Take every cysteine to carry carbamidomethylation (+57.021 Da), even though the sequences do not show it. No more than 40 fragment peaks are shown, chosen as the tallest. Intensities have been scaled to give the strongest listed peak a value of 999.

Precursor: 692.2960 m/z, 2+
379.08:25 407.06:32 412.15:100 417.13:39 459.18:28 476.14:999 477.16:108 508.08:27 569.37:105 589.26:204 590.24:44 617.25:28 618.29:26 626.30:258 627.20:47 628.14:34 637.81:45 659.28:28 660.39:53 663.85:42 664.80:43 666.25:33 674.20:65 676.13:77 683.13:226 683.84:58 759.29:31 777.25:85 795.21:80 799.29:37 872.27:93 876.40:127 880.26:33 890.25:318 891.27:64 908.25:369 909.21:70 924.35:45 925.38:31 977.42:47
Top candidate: MDCTWTLPGM(+15.99)R
Reliability: 98%
Mods: oxidation on M10 | Chemical formula: C57H90N16O18S3 | Explained intensity: 72% | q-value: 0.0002 | Neutral mass: 1382.577 Da | Residues whose order the peaks leave open: M1-D2, W5-T6, P8-R11
Peak identities: 476.14 is y4, 589.26 is y5, 876.40 is y7, 977.42 is y8, 569.37 is y9 2+, 407.06 is b3, 508.08 is b4, 795.21 is b6, 908.25 is b7, 459.18 is y4-NH3, 676.13 is b5-H2O, 777.25 is b6-H2O, 890.25 is b7-H2O, 683.13 is precursor-H2O 2+, 477.16 is y4 iso1, 590.24 is y5 iso1, 891.27 is b7-H2O iso1, 909.21 is b7 iso1

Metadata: The sample: run type: standard; material: synthetic tryptic peptide pool. Fragmentation: CID; instrument: Orbitrap Fusion ETD. Fragment tolerance: 0.5 m/z. Sample: chemically synthesised peptides.